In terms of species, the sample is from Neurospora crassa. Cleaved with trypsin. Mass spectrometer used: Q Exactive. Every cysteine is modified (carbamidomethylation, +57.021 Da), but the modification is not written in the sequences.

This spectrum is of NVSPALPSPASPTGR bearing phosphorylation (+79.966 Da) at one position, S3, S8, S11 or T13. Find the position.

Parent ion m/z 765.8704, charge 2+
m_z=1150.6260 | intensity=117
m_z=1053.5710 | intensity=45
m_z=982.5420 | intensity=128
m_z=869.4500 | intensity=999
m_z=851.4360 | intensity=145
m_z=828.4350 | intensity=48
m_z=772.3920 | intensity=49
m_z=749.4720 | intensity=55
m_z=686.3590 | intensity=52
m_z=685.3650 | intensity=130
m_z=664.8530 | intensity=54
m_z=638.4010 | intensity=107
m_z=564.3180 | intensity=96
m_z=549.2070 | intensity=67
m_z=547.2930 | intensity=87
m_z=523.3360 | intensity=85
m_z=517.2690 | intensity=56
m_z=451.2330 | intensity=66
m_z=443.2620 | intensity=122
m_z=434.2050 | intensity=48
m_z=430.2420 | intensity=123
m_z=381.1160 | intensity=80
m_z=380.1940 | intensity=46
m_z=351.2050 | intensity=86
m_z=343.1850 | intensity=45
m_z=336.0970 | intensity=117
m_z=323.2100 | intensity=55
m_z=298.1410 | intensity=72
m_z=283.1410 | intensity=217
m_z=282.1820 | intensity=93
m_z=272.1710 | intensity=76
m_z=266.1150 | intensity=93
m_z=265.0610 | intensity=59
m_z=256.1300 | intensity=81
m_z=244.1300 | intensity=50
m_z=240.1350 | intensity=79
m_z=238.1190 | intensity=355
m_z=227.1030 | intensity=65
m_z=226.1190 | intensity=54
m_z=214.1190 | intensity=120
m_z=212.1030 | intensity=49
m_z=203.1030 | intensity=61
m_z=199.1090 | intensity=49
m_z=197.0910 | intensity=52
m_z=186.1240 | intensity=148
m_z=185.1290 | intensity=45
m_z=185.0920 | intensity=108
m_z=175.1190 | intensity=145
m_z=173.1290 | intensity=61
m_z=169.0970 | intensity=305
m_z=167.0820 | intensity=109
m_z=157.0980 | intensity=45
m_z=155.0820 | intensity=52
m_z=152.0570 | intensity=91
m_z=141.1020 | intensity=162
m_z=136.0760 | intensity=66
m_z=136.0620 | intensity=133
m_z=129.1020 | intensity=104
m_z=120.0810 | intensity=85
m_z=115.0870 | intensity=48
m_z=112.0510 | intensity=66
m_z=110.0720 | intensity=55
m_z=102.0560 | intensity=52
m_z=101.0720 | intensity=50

The site that agrees with y9 at 869.4500, y10 at 982.5420 and y12 at 1150.6260 is S3 and not S8. The modification must be on S3, not on S11, to fit y7 at 685.3650, y9 at 869.4500 and y10 at 982.5420. A fit to y7 at 685.3650, y9 at 869.4500 and y10 at 982.5420 is obtained with S3 and not with T13. The modification sits at S3, so the peptide is NVS(ph)PALPSPASPTGR.

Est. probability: 99%
Matched peaks:
141.10	int PA-CO
157.10	int PS-CO
167.08	int PS-H2O
169.10	int PA
175.12	y1
185.09	int PS
185.13	int AL
186.12	a2
197.09	b2-NH3
199.11	int PT
214.12	b2
238.12	int SPA-H2O
256.13	int SPA
265.06	int S(ph)P
282.18	int PAL
283.14	b3-H3PO4
336.10	int S(ph)PA
343.19	y7(2+)
380.19	b4-H3PO4
381.12	b3
430.24	y4
451.23	b5-H3PO4
517.27	y5
549.21	b5
564.32	b6-H3PO4
685.37	y7
772.39	y8
851.44	y9-H2O
869.45	y9
982.54	y10
1053.57	y11
1150.63	y12